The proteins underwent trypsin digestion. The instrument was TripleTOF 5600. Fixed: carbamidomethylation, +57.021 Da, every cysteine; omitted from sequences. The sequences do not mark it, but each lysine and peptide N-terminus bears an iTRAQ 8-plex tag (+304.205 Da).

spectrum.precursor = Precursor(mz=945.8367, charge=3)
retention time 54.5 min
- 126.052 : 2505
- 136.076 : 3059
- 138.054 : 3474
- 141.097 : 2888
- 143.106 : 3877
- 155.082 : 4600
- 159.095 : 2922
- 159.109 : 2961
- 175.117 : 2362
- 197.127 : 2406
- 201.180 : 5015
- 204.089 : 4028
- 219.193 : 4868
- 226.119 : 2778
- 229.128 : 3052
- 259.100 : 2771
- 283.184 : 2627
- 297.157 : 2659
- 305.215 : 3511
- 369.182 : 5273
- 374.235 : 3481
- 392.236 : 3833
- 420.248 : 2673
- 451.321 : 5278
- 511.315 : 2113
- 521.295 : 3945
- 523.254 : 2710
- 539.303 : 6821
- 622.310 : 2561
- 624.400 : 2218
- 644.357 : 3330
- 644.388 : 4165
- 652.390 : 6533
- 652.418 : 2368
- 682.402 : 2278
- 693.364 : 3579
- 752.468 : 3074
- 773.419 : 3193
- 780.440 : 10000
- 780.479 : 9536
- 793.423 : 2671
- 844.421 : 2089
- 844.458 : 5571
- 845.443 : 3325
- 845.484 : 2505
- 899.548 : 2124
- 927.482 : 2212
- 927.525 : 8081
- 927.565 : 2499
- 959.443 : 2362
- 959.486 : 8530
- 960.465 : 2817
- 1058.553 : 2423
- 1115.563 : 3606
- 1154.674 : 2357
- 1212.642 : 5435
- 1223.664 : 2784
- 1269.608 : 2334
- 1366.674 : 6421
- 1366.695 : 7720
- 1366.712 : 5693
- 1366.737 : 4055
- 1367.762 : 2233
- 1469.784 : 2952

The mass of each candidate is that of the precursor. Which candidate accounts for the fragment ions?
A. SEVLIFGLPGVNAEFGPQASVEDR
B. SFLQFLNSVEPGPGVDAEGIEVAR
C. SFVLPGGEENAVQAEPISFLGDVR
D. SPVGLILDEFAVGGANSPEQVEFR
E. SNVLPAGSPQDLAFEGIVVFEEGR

B

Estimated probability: 0.99
What each peak is: 175.117 (y1), 229.128 (y2-NH3), 305.215 (whole tag), 511.315 (a2), 521.295 (b2-H2O), 523.254 (int. PGPGVD), 539.303 (b2), 624.400 (a3), 652.390 (b3), 773.419 (y7), 844.458 (y8), 927.525 (b5), 959.486 (y9), 1058.553 (y10), 1115.563 (y11), 1154.674 (b7), 1212.642 (y12), 1223.664 (b8-H2O), 1366.695 (y14), 1469.784 (b10)